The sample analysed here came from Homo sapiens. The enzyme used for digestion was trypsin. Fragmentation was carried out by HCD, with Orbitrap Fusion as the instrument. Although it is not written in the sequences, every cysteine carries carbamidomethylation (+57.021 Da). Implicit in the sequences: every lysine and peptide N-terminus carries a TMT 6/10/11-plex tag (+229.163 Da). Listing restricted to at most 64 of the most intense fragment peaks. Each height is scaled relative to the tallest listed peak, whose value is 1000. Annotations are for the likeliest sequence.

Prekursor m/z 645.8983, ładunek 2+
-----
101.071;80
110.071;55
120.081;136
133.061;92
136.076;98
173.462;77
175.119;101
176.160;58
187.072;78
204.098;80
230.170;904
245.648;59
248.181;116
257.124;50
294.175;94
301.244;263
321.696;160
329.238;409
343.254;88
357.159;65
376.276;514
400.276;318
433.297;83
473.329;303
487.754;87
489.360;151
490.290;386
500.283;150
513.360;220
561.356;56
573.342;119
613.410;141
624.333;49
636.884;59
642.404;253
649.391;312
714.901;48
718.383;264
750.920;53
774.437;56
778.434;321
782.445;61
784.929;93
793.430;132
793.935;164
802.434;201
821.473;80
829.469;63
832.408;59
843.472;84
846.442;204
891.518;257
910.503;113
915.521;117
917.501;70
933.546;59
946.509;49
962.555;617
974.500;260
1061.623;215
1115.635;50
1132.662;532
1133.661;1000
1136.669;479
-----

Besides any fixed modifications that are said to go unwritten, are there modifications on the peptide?
Nope.

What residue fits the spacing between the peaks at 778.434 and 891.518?
The gap is 113.084, which matches leucine or isoleucine (L/I), residue mass 113.084.

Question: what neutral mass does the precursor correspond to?
The neutral mass is 1289.782 Da, from (m/z − 1.00728) × 2.

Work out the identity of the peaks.
whole tag: 230.170
a1: 301.244
b1: 329.238
y1: 376.276
b2: 400.276
y2: 489.360
b3: 513.360
b4: 642.404
y3: 649.391
a5: 774.437
y4: 778.434
b5: 802.434
y5: 891.518
b6: 915.521
y6: 962.555

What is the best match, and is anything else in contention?
VALECIK - 99%